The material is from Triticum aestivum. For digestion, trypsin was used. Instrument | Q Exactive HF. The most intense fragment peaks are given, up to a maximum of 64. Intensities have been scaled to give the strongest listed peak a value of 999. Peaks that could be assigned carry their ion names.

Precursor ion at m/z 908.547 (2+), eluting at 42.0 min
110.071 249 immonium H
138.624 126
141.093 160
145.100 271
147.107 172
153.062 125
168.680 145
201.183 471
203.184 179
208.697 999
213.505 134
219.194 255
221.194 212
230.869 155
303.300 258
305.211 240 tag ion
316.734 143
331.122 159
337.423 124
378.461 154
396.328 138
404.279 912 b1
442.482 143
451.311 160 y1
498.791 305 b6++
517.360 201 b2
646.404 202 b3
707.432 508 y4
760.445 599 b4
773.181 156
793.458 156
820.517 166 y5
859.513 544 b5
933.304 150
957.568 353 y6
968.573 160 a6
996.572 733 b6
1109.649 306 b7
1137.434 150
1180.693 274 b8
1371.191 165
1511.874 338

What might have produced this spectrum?
[+304.2054]-VLENVHIAANK[+304.2054], almost certain, 99%